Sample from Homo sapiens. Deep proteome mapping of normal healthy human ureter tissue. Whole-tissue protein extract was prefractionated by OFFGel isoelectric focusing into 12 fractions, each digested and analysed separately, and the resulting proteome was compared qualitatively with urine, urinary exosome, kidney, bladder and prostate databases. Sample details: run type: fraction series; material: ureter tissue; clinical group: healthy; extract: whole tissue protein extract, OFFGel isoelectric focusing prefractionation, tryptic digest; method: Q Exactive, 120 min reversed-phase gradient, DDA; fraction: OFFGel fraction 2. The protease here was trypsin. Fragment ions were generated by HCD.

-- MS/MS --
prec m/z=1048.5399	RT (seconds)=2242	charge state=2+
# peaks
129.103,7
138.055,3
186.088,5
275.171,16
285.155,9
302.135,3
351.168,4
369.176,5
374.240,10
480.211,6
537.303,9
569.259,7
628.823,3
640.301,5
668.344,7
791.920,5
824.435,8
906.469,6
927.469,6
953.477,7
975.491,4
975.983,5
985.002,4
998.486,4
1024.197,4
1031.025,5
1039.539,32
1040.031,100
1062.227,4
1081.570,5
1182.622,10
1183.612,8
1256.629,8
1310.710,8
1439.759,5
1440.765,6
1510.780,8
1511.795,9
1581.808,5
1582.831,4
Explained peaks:
y1-H2O	129.103
b2	186.088
y3	275.171
b3	285.155
int TEA	302.135
b4-NH3	369.176
y4	374.240
y5	537.303
b6-NH3	569.259
b7-NH3	640.301
y6	668.344
y8	824.435
y17^2	906.469
y9	953.477
b19^2	975.491
b10-NH3	998.486
prec-H2O^2	1039.539
prec-NH3^2	1040.031
y10	1081.570
y11	1182.622
y12	1310.710
y13	1439.759
y13 13C	1440.765
y14	1510.780
y14 13C	1511.795
Call: QGVTEAAEKTKEGVMYVGAK
Assignment confidence: 99%
PTMs: none
Mass error: +1.6 ppm
Share of listed intensity explained: 80%
Protein match: Gamma-synuclein (SNCG, O76070)
Position in protein: 24-43
Protein's organism: Homo sapiens
Neutral mass: 2095.065 Da